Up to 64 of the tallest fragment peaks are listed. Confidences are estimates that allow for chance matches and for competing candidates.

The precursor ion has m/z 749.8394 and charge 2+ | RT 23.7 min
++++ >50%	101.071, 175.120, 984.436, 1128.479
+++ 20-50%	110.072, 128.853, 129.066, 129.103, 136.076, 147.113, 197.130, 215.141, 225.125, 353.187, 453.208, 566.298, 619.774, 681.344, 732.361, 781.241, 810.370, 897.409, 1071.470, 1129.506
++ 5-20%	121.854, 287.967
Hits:
- ELQGSSSEDLYDR (confident, 99%)
Modified residues: none
Share of listed intensity explained: 65%
Bond coverage: 8 of 12
Protein's organism: Saccharomyces cerevisiae
Precursor neutral mass: 1497.664 Da
Ion assignments: 101.071 (immonium Q), 136.076 (immonium Y), 175.120 (y1), 215.141 (a2), 225.125 (b2-H2O), 353.187 (b3-H2O), 453.208 (y3), 566.298 (y4), 619.774 (y11-H2O²⁺), 810.370 (y6), 897.409 (y7), 984.436 (y8), 1071.470 (y9), 1128.479 (y10)

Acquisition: The sample originates from Saccharomyces cerevisiae. The digesting enzyme was trypsin. The data were collected using HCD fragmentation.